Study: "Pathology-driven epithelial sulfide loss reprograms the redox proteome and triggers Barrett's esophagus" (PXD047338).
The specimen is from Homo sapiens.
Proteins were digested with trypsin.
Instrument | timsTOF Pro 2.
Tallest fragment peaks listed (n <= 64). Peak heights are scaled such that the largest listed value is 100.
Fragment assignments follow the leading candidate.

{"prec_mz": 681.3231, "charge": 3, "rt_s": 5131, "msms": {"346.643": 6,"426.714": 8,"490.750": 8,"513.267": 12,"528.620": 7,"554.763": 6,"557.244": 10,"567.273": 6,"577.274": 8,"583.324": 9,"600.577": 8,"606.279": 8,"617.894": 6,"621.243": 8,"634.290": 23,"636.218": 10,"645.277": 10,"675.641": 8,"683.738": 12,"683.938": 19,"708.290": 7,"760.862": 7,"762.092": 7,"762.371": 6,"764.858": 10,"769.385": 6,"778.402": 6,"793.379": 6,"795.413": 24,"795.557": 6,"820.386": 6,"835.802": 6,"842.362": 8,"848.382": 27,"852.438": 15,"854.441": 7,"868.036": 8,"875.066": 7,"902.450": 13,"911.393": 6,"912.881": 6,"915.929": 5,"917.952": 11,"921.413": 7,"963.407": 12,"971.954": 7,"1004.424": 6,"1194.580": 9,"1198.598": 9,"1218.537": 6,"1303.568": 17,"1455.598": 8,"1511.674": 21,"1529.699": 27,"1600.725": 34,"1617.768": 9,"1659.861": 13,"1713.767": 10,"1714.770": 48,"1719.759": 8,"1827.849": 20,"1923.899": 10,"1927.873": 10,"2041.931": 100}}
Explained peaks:
583.32  y4
795.41  y6 +PD
852.44  y7 +G
426.71  y7^2
490.75  y8^2 +Q
1194.58  y10 +DV
1529.70  y13 +PD(al)V
1600.73  y14 +A
1714.77  y15 +N
1827.85  y16 +I
971.95  y17^2 +D
513.27  b5
848.38  b8 +PD(al)V
963.41  b9 +D
778.40  y6-17
1511.67  y13-18
675.64  p-17^3
Potential peptides:
- VDINAPDVDVQGPDWHLK and an aluminium ion in place of three protons (+23.958 Da), position not fixed by the fragments, probability 0.90
Neutral mass: 2040.947 Da